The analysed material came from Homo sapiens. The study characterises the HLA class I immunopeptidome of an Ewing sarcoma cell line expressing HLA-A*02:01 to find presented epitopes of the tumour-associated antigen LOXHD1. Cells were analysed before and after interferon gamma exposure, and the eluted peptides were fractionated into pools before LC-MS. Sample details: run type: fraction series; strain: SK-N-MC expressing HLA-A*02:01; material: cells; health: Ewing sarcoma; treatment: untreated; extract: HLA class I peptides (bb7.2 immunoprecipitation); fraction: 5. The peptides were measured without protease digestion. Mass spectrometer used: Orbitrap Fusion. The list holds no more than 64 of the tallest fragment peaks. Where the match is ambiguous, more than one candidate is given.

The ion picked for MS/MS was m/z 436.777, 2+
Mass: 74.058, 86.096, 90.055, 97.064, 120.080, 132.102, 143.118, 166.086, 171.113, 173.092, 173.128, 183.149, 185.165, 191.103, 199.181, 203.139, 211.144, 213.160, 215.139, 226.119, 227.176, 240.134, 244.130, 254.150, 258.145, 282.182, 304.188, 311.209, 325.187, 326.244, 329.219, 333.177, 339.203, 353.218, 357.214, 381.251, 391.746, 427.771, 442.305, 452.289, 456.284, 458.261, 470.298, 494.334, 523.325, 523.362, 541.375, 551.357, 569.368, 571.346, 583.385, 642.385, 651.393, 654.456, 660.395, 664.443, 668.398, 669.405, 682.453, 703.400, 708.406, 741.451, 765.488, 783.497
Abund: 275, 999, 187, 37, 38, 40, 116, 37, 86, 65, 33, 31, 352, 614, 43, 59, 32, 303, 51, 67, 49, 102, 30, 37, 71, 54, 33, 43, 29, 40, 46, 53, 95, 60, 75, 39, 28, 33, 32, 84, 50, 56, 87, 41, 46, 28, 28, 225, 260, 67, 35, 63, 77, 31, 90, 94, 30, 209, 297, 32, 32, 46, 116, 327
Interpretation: VLLGSVITA (prob. 99%)
Chemical formula: C40H73N9O12; Monoisotopic mass: 871.5379 Da; Bonds covered: 6 of 8; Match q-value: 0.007; Protein: ATP-binding cassette sub-family C member 4 (ABCC4, O15439); Precursor neutral mass: 871.539 Da; Order not fixed by the main ion series: V1-L2, G4-S5
Fragment annotation:
86.096 imm L/I
90.055 y1
143.118 internal LG-CO
171.113 internal LG
173.092 y2-H2O
185.165 a2
191.103 y2
199.181 internal LL-CO
213.160 b2
215.139 internal IT
226.119 internal GSV-H2O
227.176 internal LL
240.134 internal LGS-H2O
244.130 internal GSV
258.145 internal LGS
304.188 y3
326.244 b3
357.214 internal LGSV
427.771 precursor-H2O²⁺
442.305 a5
452.289 b5-H2O
470.298 b5
541.375 a6
551.357 b6-H2O
569.368 b6
642.385 y7-H2O
654.456 a7
660.395 y7
664.443 b7-H2O
682.453 b7
765.488 b8-H2O
783.497 b8